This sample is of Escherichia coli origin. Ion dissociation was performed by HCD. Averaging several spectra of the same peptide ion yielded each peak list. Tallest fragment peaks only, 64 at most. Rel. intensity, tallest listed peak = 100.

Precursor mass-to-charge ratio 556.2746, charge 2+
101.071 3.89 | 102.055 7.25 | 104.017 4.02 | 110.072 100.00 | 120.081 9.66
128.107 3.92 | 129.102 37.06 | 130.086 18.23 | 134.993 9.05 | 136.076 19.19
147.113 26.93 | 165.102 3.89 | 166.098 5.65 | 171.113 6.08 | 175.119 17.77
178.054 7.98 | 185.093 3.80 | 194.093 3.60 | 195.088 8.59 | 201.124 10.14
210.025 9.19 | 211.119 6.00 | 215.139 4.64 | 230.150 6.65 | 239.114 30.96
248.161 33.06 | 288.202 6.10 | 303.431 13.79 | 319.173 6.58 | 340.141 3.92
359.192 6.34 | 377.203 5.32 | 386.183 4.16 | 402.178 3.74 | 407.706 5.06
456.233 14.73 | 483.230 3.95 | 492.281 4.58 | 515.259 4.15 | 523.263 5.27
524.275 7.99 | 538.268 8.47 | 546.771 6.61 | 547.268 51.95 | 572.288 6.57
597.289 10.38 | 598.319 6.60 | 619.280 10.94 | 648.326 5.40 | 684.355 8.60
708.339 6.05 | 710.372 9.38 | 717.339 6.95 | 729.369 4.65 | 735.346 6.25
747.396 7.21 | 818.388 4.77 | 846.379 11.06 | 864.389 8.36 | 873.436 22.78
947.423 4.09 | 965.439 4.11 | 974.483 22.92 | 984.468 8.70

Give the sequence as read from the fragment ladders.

Precursor m/z 556.2746, charge 2+, neutral mass 1110.535 Da.

We read the y series from the C-terminus, starting from water plus a proton (19.018):
y1 147.113: +128.095 = K
y2 248.161: +101.048 = T
y3 377.203: +129.042 = E
y5 597.289: +220.086 = a mass that would fit G + Y
y6 710.372: +113.083 = L/I
y7 873.436: +163.064 = Y
y8 974.483: +101.047 = T
The gap from the last y ion to the whole peptide (MH+) is 137.06, which corresponds to H

Reading the b ions from the N-terminus, with a proton (1.007) as the start:
b2 239.114: +238.107 = a mass that would fit H + T
b3 402.178: +163.064 = Y
b4 515.259: +113.081 = L/I
b5 572.288: +57.029 = G
b6 735.346: +163.058 = Y
b7 864.389: +129.043 = E
b8 965.439: +101.050 = T
From the last b ion to the whole peptide (MH+ - H2O): 128.09 = K

The peptide that matches is HTYLGYETK, with a calculated mass of 1110.535 Da. Telling L from I takes more than these masses.

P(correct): 99%
Fragment annotation:
- 102.055: immonium E
- 110.072: immonium H
- 129.102: y1-H2O
- 130.086: y1-NH3
- 136.076: immonium Y
- 147.113: y1
- 171.113: int LG
- 211.119: a2
- 230.150: y2-H2O
- 239.114: b2
- 248.161: y2
- 359.192: y3-H2O
- 377.203: y3
- 402.178: b3
- 515.259: b4
- 547.268: precursor-H2O++
- 572.288: b5
- 597.289: y5
- 710.372: y6
- 717.339: b6-H2O
- 735.346: b6
- 846.379: b7-H2O
- 864.389: b7
- 873.436: y7
- 947.423: b8-H2O
- 965.439: b8
- 974.483: y8